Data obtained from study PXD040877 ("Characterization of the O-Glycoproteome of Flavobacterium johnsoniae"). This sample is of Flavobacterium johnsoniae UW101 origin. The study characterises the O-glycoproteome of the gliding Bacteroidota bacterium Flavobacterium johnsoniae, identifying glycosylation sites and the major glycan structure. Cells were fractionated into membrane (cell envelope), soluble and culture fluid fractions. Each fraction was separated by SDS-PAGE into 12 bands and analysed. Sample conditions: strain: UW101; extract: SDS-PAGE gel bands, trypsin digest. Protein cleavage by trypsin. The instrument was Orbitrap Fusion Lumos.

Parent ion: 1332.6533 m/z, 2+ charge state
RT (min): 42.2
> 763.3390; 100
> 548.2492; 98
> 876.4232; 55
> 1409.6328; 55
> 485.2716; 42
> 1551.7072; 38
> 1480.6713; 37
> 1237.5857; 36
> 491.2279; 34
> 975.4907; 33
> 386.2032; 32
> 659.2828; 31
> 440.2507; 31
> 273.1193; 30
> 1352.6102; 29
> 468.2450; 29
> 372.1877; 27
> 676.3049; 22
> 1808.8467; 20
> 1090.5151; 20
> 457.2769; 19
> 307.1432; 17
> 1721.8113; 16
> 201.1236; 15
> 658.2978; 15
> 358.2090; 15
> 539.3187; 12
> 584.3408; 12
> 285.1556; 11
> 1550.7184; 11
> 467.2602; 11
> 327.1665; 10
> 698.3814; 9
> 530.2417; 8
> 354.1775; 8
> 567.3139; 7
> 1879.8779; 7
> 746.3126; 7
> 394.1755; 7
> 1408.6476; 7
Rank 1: VTGNIVNSASGLAAGN[+0.9840]FDVLSQGPSC[+57.0215]K (high, 99%)
Molecular formula: C112H182N32O41S
Calculated mass: 2663.2861 Da
Share of listed intensity explained: 92%
Cleavages seen: 22 of 26
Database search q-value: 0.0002
Protein: Conserved repeat domain protein (Fjoh_2687, A5FGF2)
Location: 769-795
Species: Flavobacterium johnsoniae
Observed mass: 2663.292 Da
Residues the ladder does not order: V1-T2, G3-N4, G11-L12, C26-K27
Annotated peaks: 763.3390 = y7, 548.2492 = y5, 876.4232 = y8, 1409.6328 = y13, 485.2716 = b5, 1551.7072 = y15, 1480.6713 = y14, 1237.5857 = y11, 491.2279 = y4, 975.4907 = y9, 386.2032 = int(TGNI), 659.2828 = y6-NH3, 273.1193 = int(TGN), 1352.6102 = y12, 468.2450 = b5-NH3, 372.1877 = b4, 676.3049 = y6, 1808.8467 = y18, 1090.5151 = y10, 457.2769 = a5, 307.1432 = y2, 1721.8113 = y17, 201.1236 = b2, 658.2978 = y6-H2O, 584.3408 = b6, 285.1556 = int(GNI), 467.2602 = b5-H2O, 698.3814 = b7, 530.2417 = y5-H2O, 354.1775 = b4-H2O, 567.3139 = b6-NH3, 1879.8779 = y19, 746.3126 = y7-NH3, 394.1755 = y3